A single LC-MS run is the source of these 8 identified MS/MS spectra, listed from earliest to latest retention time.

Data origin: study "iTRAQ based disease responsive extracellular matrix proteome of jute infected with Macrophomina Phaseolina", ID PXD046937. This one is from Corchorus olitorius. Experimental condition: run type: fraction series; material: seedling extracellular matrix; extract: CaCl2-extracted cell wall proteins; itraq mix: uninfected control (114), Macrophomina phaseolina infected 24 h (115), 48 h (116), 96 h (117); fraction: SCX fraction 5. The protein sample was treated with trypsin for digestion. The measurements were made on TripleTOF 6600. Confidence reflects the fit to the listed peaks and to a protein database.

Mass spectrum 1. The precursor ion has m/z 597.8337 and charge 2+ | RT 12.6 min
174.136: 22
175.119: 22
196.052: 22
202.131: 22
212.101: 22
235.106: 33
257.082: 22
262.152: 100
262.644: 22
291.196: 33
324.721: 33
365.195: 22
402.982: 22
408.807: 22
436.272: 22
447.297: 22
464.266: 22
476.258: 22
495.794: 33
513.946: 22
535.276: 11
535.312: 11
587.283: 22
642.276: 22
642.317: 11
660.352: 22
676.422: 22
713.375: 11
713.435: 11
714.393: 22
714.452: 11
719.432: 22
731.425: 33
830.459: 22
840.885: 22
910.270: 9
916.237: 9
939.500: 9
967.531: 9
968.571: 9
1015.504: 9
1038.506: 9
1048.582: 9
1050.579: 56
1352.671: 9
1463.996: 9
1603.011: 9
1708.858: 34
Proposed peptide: [+144.1021]-GYVAIAVDSR, probability 99%
Explained intensity: 39%; Species: Corchorus olitorius
What each peak is: {"a(1)": 174.136, "y(1)": 175.119, "b(1)": 202.131, "y(2)": 262.152, "b(2)": 365.195, "a(3)": 436.272, "b(3)": 464.266, "y(4)": 476.258, "b(4)": 535.312, "y(6)": 660.352, "y(7)-H2O": 713.375, "y(7)-NH3": 714.393, "b(6)": 719.432, "y(7)": 731.425, "y(8)": 830.459}

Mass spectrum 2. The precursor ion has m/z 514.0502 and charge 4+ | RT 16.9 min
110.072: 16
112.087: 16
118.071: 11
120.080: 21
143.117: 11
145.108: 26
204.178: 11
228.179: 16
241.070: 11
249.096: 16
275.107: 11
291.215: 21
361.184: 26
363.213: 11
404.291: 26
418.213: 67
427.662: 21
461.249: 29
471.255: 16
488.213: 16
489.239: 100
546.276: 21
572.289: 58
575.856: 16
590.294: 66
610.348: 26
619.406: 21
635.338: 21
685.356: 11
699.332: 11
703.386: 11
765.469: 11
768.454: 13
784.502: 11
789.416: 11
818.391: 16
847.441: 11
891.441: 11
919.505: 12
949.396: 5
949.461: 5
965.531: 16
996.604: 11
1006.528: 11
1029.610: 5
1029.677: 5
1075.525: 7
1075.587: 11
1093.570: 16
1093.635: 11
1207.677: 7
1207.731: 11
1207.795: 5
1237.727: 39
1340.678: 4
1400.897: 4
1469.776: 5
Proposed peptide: [+144.1021]-SEGATILSGGLRPEHLK[+144.1021], probability 99%
Explained intensity: 57%; Species: Corchorus olitorius
What each peak is: {"Imm-H": 110.072, "Imm-R-NH3": 112.087, "cleaved tag": 145.108, "y(1)": 291.215, "b(2)": 361.184, "y(2)": 404.291, "b(3)": 418.213, "a(4)": 461.249, "b(4)": 489.239, "b(5)-H2O": 572.289, "y(9)^2": 575.856, "b(5)": 590.294, "y(10)-H2O^2": 610.348, "b(12)-NH3^2": 635.338, "b(6)-H2O": 685.356, "b(6)": 703.386, "y(8)": 1093.635, "y(10)": 1237.727}

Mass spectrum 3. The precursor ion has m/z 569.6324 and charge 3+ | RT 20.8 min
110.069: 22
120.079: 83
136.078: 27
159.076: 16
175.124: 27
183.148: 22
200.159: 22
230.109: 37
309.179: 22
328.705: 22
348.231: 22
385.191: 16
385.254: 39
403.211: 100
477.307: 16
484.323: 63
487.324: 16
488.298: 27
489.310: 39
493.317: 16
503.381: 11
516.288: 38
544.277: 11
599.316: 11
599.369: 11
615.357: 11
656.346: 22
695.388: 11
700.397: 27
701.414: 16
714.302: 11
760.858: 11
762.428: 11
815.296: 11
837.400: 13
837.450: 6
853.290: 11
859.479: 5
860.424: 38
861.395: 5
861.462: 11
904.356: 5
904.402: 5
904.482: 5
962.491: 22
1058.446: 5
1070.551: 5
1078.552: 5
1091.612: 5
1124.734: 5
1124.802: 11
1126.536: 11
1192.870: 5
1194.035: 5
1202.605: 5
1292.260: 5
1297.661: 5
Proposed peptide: [+144.1021]-GSNITGADFTDVPLR, probability 99%
Explained intensity: 50%; Species: Corchorus olitorius
What each peak is: {"Imm-F": 120.079, "TG internal": 159.076, "TGA internal": 230.109, "b(3)-H2O": 385.191, "y(3)": 385.254, "b(3)": 403.211, "y(4)": 484.323, "a(4)": 488.298, "b(4)": 516.288, "b(6)-H2O": 656.346, "y(6)": 700.397, "b(8)": 860.424, "y(8)": 962.491}

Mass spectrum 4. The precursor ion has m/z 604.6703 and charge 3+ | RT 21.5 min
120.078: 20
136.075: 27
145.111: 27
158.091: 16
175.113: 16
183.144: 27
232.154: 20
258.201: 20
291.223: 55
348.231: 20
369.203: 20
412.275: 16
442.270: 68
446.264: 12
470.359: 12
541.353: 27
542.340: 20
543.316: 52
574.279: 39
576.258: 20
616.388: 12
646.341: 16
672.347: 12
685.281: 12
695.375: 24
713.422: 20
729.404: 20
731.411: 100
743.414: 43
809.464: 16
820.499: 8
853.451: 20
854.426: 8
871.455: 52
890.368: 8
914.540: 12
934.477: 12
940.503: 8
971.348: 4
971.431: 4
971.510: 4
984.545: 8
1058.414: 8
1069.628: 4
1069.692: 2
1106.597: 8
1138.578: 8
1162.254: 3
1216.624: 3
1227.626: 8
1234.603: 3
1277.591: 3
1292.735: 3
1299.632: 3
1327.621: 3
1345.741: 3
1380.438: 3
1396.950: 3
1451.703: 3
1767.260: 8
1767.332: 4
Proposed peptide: [+144.1021]-LIGSTDPLQAEPGTIR, probability 99%
Explained intensity: 41%; Species: Corchorus olitorius
What each peak is: {"cleaved tag": 145.111, "y(1)-NH3": 158.091, "y(1)": 175.113, "b(1)": 258.201, "y(4)": 446.264, "y(5)": 543.316, "b(5)": 616.388, "y(6)": 672.347, "b(6)-H2O": 713.422, "b(6)": 731.411, "y(7)": 743.414, "y(8)-H2O": 853.451, "y(8)-NH3": 854.426, "y(8)": 871.455, "y(9)": 984.545, "b(9)": 1069.628}

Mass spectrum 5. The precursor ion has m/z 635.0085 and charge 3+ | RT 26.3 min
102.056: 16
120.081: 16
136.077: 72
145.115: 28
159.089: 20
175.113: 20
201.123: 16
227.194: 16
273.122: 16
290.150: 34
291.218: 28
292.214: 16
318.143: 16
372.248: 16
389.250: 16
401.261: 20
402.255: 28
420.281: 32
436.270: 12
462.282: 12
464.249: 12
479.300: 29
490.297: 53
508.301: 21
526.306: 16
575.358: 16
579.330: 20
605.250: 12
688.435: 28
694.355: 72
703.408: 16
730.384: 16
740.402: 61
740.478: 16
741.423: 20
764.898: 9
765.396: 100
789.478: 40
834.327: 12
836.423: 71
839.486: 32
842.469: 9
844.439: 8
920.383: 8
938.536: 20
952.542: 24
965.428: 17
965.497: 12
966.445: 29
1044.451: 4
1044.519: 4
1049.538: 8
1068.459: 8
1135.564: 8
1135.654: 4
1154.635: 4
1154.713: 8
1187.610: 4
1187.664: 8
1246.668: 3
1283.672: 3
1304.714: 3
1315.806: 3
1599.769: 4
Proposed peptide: [+144.1021]-YTVADAAEVVSYAQK[+144.1021], probability 99%
Explained intensity: 49%; Species: Corchorus olitorius
What each peak is: {"Imm-E": 102.056, "Imm-Y": 136.077, "TV internal": 201.123, "y(1)": 291.218, "y(2)-H2O": 401.261, "y(2)-NH3": 402.255, "y(3)": 490.297, "b(3)": 508.301, "b(4)": 579.330, "b(5)": 694.355, "y(5)": 740.402, "b(6)": 765.396, "b(7)": 836.423, "y(6)": 839.486, "y(7)": 938.536, "b(8)": 965.497, "y(8)-H2O": 1049.538}

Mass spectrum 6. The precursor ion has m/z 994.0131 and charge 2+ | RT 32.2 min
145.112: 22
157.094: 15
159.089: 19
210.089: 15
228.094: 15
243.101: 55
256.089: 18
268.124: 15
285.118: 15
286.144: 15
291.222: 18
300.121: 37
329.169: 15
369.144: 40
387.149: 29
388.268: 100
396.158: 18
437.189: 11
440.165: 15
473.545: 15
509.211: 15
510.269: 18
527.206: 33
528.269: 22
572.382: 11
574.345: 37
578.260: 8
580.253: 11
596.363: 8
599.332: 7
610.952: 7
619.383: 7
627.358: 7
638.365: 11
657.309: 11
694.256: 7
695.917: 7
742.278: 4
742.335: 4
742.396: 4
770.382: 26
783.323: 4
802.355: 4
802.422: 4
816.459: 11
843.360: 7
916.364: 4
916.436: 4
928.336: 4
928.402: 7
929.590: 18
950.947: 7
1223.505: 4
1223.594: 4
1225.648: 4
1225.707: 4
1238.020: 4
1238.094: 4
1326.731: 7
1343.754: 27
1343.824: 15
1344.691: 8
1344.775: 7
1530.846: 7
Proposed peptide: [+42.0106]-AEGSASVPSTELLEWPK[+144.1021], probability 99%
Explained intensity: 55%; Species: Corchorus olitorius
What each peak is: {"cleaved tag": 145.112, "Imm-W": 159.089, "b(2)": 243.101, "PST internal": 286.144, "y(1)": 291.222, "b(3)": 300.121, "b(4)-H2O": 369.144, "b(4)": 387.149, "y(2)": 388.268, "b(5)-H2O": 440.165, "b(6)-H2O": 527.206, "PSTEL internal": 528.269, "y(3)": 574.345, "y(5)": 816.459, "y(6)": 929.590, "y(10)-NH3": 1326.731, "y(10)": 1343.754, "y(10)+i": 1344.775}

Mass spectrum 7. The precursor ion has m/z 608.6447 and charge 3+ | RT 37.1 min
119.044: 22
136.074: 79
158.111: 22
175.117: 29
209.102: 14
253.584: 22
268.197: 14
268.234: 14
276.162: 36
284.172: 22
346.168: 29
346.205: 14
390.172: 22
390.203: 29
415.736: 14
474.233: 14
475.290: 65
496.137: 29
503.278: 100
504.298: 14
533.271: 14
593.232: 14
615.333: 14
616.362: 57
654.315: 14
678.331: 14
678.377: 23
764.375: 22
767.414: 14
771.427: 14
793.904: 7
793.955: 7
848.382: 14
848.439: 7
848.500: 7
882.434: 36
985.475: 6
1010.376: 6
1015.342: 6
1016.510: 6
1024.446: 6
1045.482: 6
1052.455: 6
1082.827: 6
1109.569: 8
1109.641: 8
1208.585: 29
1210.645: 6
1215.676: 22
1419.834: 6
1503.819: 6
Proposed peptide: [+144.1021]-MNLIYYDLYQSTR, probability 99%
Explained intensity: 53%; Species: Corchorus olitorius
What each peak is: {"Imm-Y": 136.074, "y(1)": 175.117, "y(2)": 276.162, "y(3)-NH3": 346.168, "b(2)": 390.203, "y(4)-NH3": 474.233, "a(3)": 475.290, "b(3)": 503.278, "b(4)": 616.362, "y(5)": 654.315, "y(6)": 767.414, "y(7)": 882.434, "y(8)": 1045.482, "y(9)": 1208.585}

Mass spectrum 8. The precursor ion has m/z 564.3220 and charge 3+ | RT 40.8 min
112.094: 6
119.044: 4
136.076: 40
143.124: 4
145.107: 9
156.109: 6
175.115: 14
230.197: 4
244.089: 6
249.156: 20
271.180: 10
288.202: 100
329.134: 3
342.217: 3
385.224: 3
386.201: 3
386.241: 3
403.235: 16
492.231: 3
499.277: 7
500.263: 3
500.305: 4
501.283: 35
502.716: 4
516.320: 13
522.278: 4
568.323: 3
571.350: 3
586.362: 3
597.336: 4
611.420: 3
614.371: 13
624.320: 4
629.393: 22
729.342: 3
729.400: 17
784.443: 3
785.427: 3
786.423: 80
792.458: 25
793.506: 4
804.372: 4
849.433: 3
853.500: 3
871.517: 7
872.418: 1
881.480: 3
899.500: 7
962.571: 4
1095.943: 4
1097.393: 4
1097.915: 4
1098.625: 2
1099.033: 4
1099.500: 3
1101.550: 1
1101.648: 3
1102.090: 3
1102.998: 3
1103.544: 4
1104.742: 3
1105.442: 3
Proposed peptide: [+144.1021]-IQDLDGIYLIDLR, probability 99%
Explained intensity: 74%; Species: Corchorus olitorius
What each peak is: {"Imm-Y": 136.076, "cleaved tag": 145.107, "y(1)": 175.115, "a(1)": 230.197, "y(2)-NH3": 271.180, "y(2)": 288.202, "y(3)-H2O": 385.224, "y(3)-NH3": 386.201, "b(2)": 386.241, "y(3)": 403.235, "y(4)-NH3": 499.277, "b(3)": 501.283, "y(4)": 516.320, "b(4)-NH3": 597.336, "b(4)": 614.371, "y(5)": 629.393, "b(5)": 729.400, "b(6)": 786.423, "y(6)": 792.458, "a(7)": 871.517, "b(7)-H2O": 881.480, "b(7)": 899.500, "y(8)": 962.571}